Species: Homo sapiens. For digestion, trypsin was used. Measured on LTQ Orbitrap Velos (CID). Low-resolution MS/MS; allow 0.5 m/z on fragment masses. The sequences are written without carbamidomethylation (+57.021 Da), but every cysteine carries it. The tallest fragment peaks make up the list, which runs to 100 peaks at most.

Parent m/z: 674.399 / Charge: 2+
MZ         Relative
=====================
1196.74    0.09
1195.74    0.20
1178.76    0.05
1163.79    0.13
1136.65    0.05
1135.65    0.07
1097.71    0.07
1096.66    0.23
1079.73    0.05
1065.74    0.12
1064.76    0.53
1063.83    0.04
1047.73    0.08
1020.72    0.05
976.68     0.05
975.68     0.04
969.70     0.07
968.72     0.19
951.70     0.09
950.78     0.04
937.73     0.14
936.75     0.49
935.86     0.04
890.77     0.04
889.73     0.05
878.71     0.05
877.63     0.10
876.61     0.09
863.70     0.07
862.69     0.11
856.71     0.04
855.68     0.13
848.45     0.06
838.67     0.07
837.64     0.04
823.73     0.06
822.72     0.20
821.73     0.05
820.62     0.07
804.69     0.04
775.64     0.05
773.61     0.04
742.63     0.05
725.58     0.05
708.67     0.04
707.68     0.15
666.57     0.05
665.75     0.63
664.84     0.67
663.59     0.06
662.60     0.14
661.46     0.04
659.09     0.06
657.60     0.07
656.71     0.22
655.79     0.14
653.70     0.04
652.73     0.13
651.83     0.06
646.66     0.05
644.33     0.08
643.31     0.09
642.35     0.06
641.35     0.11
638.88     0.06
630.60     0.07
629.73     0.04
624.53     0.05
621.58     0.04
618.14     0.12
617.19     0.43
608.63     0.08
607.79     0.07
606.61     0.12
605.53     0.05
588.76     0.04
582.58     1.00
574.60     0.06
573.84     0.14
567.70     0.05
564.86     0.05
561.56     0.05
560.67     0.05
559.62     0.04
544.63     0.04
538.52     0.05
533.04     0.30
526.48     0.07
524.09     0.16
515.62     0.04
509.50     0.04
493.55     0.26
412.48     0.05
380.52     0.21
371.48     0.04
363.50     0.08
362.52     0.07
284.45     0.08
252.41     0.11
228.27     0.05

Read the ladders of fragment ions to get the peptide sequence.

The precursor has m/z 674.399 and charge 2+, which gives a neutral mass of 1346.783 Da.

y-ion ladder, read starting at the C-terminus, from H2O plus a proton (19.018):
y(n) 252.41: +233.39 = an unread stretch
y(n) 380.52: +128.11 = K/Q
y(n) 493.55: +113.03 = L/I
y(n) 606.61: +113.06 = L/I
y(n) 707.68: +101.07 = T
y(n) 822.72: +115.04 = D
y(n) 936.75: +114.03 = N
y(n) 1064.76: +128.01 = K/Q
y(n) 1163.79: +99.03 = V
Subtracting the last y ion from MH+: 184.00 = possibly A + L/I, or P + S

Reading the b ions from the N-terminus, with a proton (1.007) as the start:
b(n) 284.45: +283.44 = possibly P + W
b(n) 412.48: +128.03 = K/Q
b(n) 526.48: +114.00 = N
b(n) 742.63: +216.15 = possibly D + T, or E + S
b(n) 855.68: +113.05 = L/I
b(n) 968.72: +113.04 = L/I
b(n) 1096.66: +127.94 = K/Q
b(n) 1195.74: +99.08 = V
Difference between MH+ less water and the last b ion: 134.04 = an unread stretch

So far the sequence reads (184.00 Da)V(K/Q)NDTLL(K/Q)V(134.04 Da), with masses in place of the unread parts. L is written for L/I.

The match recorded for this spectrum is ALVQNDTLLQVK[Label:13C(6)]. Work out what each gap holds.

184.00 = AL (calculated 184.121)
134.04 = K[Label:13C(6)] (calculated 134.115)
Its calculated mass is 1346.786 Da, and the precursor gives 1346.783.

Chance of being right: 0.99
Ions assigned:
252.41 → y2
284.45 → b3
362.52 → y3-H2O
363.50 → y3-NH3
380.52 → y3
412.48 → b4
493.55 → y4
509.50 → b5-NH3
524.09 → y9-H2O²⁺
526.48 → b5
533.04 → y9²⁺
582.58 → y10²⁺
606.61 → y5
624.53 → b6-NH3
707.68 → y6
708.67 → y6 M+1
725.58 → b7-NH3
742.63 → b7
804.69 → y7-H2O
822.72 → y7
823.73 → y7 M+1
837.64 → b8-H2O
838.67 → b8-NH3
855.68 → b8
856.71 → b8 M+1
936.75 → y8
937.73 → y8 M+1
950.78 → b9-H2O
951.70 → b9-NH3
968.72 → b9
969.70 → b9 M+1
1047.73 → y9-NH3
1064.76 → y9
1065.74 → y9 M+1
1079.73 → b10-NH3
1096.66 → b10
1097.71 → b10 M+1
1163.79 → y10
1178.76 → b11-NH3
1195.74 → b11
1196.74 → b11 M+1